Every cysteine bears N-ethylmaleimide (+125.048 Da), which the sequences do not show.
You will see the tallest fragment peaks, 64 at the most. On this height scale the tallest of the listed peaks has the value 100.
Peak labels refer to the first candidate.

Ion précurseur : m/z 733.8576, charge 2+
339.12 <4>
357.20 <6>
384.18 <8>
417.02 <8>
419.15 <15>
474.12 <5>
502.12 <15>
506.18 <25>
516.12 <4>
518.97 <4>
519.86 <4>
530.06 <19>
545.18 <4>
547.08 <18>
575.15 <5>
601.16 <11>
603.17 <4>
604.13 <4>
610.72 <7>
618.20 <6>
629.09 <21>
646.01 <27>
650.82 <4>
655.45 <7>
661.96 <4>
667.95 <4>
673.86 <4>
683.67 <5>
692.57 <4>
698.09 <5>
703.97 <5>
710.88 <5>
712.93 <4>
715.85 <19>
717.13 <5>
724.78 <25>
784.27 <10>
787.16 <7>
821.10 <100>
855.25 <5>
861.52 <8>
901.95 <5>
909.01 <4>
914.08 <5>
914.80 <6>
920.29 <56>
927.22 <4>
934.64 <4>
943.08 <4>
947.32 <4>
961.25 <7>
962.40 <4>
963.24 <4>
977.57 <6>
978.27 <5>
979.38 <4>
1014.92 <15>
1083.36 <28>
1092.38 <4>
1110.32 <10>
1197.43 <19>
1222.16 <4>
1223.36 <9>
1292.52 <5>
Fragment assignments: y3 +PFR (419.15), y4 +S (506.18), y6 +SC (821.10), y7 +V (920.29), y8 +Y (1083.36), y9 +N (1197.43), b4 (384.18), b5 +Y (547.08), b6 +V (646.01), b8 +SC (961.25), y5-NH3 (717.13), b5-NH3 (530.06), b6-NH3 (629.09), a6 (618.20), precursor-H2O^2 (724.78), b8 iso1 (962.40)
Putative IDs:
* VGLNYVSCSPFR (0.99)
Mods: only the fixed ones
Calculated mass: 1465.7024 Da
Precursor error: -1.2 ppm
Matched intensity: 57%
Bond coverage: 6 of 11
Observed mass: 1465.701 Da

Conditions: Digestion of the proteins employed trypsin. These are CID spectra acquired on Orbitrap Fusion Lumos. Fragment m/z values are accurate only to about 0.5.